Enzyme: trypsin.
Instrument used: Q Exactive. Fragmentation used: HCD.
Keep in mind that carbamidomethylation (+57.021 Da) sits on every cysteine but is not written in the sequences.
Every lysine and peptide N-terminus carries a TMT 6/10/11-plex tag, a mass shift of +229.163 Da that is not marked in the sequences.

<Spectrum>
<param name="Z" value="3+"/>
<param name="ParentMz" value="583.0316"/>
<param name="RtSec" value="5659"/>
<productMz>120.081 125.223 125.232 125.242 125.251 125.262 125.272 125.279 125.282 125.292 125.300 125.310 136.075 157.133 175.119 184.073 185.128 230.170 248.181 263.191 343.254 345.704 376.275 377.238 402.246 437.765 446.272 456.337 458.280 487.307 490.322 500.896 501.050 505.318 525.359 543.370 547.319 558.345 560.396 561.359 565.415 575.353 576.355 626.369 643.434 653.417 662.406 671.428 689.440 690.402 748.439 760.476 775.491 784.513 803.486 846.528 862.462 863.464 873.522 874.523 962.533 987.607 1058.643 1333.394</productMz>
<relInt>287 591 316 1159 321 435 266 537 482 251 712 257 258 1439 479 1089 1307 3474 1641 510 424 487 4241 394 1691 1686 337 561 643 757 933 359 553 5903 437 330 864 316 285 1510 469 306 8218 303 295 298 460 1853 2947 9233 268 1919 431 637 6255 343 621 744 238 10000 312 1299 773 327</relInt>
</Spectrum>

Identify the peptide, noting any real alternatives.
FLAQ(+0.98)LALALAEK (confident, 99%)

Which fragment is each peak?
120.08: immonium F | 157.13: int. LA-CO | 185.13: int. LA | 230.17: cleaved tag | 376.28: y1 | 377.24: b1 | 487.31: y2-H2O | 490.32: b2 | 505.32: y2 | 558.35: y3-H2O | 561.36: b3 | 576.36: y3 | 662.41: a4 | 671.43: y4-H2O | 689.44: y4 | 690.40: b4 | 760.48: y5 | 775.49: a5 | 803.49: b5 | 846.53: a6 | 874.52: b6 | 987.61: b7 | 1058.64: b8

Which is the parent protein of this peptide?
Hemoglobin subunit alpha-2 (hba2, O42425), residues 130 to 141 (shared; other genes: 27).

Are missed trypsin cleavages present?
No missed cleavages.

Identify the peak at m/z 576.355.
Identity of m/z 576.355: y3 - the last 3 residues (AEK), charge 1+.

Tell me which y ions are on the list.
y1, y2, y3, y4 and y5.